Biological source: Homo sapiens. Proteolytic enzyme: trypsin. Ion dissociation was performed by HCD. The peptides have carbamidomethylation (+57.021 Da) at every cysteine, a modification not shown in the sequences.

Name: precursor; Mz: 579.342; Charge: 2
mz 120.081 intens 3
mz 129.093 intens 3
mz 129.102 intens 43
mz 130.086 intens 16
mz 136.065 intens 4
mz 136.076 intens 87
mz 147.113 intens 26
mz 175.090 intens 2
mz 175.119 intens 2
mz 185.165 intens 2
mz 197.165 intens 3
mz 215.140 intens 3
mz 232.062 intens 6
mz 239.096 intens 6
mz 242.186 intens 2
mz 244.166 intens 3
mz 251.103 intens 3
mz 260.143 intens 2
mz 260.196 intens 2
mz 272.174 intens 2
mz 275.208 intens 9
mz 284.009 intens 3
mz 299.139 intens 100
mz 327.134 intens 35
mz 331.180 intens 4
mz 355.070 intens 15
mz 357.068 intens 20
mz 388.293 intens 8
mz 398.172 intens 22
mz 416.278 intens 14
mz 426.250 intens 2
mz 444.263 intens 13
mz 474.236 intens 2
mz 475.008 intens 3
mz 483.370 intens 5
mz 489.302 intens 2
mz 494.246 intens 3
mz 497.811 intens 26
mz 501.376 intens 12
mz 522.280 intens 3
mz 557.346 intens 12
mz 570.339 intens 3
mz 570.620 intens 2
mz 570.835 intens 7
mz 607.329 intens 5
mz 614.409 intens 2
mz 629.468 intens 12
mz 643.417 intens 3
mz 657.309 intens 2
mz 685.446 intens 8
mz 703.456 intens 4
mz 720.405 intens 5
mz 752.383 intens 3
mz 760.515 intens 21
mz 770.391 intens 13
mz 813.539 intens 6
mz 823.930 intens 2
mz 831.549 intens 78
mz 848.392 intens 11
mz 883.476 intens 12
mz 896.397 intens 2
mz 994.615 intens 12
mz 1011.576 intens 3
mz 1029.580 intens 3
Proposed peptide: YYAMKILKK (confident)
Modified residues: none | Monoisotopic mass: 1156.6678 Da | Precursor neutral mass: 1156.669 Da
Peak identities:
a2 299.139
imm(Y) 136.076
y7 831.549
y1-H2O 129.102
b2 327.134
y1 147.113
y8++ 497.811
b3 398.172
y6 760.515
y1-NH3 130.086
y7++ 416.278
b6 770.391
AMKI internal 444.263
y8 994.615
y5 629.468
y4 501.376
b7 883.476
y2 275.208
y3 388.293
y4-H2O 483.370
AMK internal 331.180
p-H2O++ 570.339
YAMK internal 494.246
b8 1011.576
b6-H2O 752.383
MK internal 260.143
y8-NH3++ 489.302
KI internal 242.186
b5 657.309